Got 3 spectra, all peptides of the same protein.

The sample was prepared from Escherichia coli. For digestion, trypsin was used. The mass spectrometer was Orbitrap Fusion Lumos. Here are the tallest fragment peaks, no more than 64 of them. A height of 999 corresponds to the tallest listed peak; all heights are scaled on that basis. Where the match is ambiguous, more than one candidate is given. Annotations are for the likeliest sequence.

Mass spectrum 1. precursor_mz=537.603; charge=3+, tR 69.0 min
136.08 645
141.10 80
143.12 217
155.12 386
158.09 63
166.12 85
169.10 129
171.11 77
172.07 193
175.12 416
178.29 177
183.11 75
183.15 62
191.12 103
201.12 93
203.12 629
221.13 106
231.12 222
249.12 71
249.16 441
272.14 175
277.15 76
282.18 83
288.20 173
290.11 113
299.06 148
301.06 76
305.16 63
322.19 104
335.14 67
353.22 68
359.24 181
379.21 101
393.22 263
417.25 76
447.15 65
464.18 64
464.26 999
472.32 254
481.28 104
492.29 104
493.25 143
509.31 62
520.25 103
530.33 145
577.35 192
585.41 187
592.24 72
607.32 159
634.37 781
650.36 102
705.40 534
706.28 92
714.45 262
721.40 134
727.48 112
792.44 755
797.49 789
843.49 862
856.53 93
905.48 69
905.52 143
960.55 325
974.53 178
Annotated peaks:
| m/z | ion |
|---|---|
| 175.12 | y(1) |
| 322.19 | y(2) |
| 393.22 | y(3) |
| 464.26 | y(4) |
| 577.35 | y(5) |
| 634.37 | y(6) |
| 705.40 | y(7) |
| 792.44 | y(8) |
| 905.52 | y(9) |
| 172.07 | b(2) |
| 335.14 | b(3) |
| 464.18 | b(4) |
| 592.24 | b(5) |
| 706.28 | b(6) |
| 158.09 | y(1)-NH3 |
| 305.16 | y(2)-NH3 |
| 447.15 | b(4)-NH3 |
| 136.08 | Imm-Y |
Sequence: GNYEQNLSAGIAAFR
Probability: 0.99

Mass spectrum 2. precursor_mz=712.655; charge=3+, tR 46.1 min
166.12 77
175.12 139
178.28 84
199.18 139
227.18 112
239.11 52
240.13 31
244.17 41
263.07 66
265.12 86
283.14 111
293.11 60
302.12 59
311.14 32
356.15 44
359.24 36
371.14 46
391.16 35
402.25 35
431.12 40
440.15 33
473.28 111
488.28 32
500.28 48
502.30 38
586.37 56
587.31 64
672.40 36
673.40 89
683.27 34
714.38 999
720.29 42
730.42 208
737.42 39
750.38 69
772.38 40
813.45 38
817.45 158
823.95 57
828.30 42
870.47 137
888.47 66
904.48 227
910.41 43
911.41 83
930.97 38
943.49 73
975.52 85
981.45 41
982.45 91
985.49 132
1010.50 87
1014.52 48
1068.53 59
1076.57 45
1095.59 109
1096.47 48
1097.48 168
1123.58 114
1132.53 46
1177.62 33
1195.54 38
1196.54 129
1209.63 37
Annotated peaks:
| m/z | ion |
|---|---|
| 175.12 | y(1) |
| 402.25 | y(3) |
| 473.28 | y(4) |
| 586.37 | y(5) |
| 673.40 | y(6) |
| 730.42 | y(7) |
| 817.45 | y(8) |
| 904.48 | y(9) |
| 975.52 | y(10) |
| 1076.57 | y(11) |
| 1177.62 | y(12) |
| 311.14 | b(2) |
| 828.30 | b(7) |
| 283.14 | a(2) |
Sequence: FYNGDC(cam)AMTTASSGSLANIR
Probability: 0.99

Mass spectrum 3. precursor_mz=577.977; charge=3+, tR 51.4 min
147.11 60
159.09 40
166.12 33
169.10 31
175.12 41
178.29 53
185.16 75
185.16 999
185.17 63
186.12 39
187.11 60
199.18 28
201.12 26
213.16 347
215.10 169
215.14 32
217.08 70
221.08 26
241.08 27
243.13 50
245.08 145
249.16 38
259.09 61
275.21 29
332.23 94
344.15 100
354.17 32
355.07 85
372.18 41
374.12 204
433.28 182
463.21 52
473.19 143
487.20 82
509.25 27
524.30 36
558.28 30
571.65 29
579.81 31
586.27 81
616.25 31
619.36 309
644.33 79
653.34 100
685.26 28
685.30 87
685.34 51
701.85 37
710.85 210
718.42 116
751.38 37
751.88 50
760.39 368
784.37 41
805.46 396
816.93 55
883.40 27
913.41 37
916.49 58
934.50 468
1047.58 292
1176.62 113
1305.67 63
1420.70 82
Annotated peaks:
| m/z | ion |
|---|---|
| 147.11 | y(1) |
| 275.21 | y(2) |
| 332.23 | y(3) |
| 433.28 | y(4) |
| 619.36 | y(5) |
| 718.42 | y(6) |
| 805.46 | y(7) |
| 934.50 | y(8) |
| 1047.58 | y(9) |
| 524.30 | y(9)(2+) |
| 1176.62 | y(10) |
| 1305.67 | y(11) |
| 653.34 | y(11)(2+) |
| 1420.70 | y(12) |
| 710.85 | y(12)(2+) |
| 760.39 | y(13)(2+) |
| 816.93 | y(14)(2+) |
| 213.16 | b(2) |
| 685.34 | b(6) |
| 916.49 | y(8)-H2O |
| 579.81 | y(10)-H2O(2+) |
| 644.33 | y(11)-H2O(2+) |
| 701.85 | y(12)-H2O(2+) |
| 751.38 | y(13)-H2O(2+) |
| 185.16 | a(2) |
| 169.10 | int(SV-H2O) |
| 186.12 | int(GK) |
| 187.11 | int(SV) |
| 215.10 | int(VD) |
| 215.14 | int(EL-CO) |
| 217.08 | int(ES) |
| 241.08 | int(EE-H2O) |
| 243.13 | int(EL) |
| 245.08 | int(DE) |
| 259.09 | int(EE) |
| 344.15 | int(VDE) |
| 354.17 | int(EEL-H2O) |
| 372.18 | int(EEL) |
| 374.12 | int(DEE) |
| 473.19 | int(VDEE) |
| 487.20 | int(DEEL) |
| 159.09 | Imm-W |
| 751.88 | y(13)-H2O(2+) iso1 |
Sequence: VIVDEELESVWTGKK
Probability: 0.99

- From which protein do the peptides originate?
  sn-glycerol-3-phosphate-binding periplasmic protein UgpB (ugpB, P0AG81).

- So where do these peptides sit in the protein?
  GNYEQNLSAGIAAFR (63-77), FYNGDCAMTTASSGSLANIR (259-278), VIVDEELESVWTGKK (398-412).

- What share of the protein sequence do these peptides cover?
  Residue count: 50 covered of 438 total (11%).